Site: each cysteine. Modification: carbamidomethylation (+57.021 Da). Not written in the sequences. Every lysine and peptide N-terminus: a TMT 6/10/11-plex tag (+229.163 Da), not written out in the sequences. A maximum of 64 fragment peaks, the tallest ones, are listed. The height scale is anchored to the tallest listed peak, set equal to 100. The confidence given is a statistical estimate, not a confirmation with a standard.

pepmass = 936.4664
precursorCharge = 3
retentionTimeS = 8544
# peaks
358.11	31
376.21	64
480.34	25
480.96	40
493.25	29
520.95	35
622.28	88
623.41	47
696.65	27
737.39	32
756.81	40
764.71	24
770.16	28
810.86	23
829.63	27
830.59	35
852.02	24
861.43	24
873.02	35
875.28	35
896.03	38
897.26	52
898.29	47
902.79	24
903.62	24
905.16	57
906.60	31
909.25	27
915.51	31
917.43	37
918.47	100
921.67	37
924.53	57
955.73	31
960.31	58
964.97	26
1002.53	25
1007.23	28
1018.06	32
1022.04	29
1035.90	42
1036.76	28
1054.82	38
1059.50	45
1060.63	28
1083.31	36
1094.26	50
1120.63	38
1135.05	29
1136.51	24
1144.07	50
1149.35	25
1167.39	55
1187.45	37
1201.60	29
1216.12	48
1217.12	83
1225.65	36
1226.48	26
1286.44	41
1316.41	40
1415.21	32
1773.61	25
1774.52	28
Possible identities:
1) QYPWGVVQVENEN(deam)HCDFVK 70%
2) QYPWGVVQVEN(deam)ENHCDFVK 20%
Positional isomers that this scan does not fully resolve.
Fragment matches (best match): 358.11 [b1+], 376.21 [y1+], 493.25 [a2+], 622.28 [y3+], 623.41 [y3+ iso1], 696.65 [y9++], 737.39 [y4+], 810.86 [y11++], 829.63 [b12++], 861.43 [b5+], 875.28 [y12++], 897.26 [y5+], 924.53 [y13++], 955.73 [b14++], 960.31 [b6+], 964.97 [y14-H2O++], 1002.53 [y15++], 1035.90 [b15++], 1059.50 [b7+], 1060.63 [b7+ iso1], 1135.05 [y17-H2O++], 1144.07 [y17++], 1149.35 [y7+], 1167.39 [b17++], 1187.45 [b8+], 1225.65 [y18++], 1286.44 [b9+], 1773.61 [b13+], 1774.52 [b13+ iso1]

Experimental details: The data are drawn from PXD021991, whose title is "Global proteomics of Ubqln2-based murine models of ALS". The study covers Homo sapiens and Mus musculus. Experimental condition: material: hippocampus; tmt channels: Ubqln2 knockout and wild type littermates mixed; method: TMT10-plex SPS-MS3, Orbitrap Fusion; fraction: 5. Protein cleavage by trypsin. Acquired with CID fragmentation. MS2 resolution: low (0.5 m/z tolerance).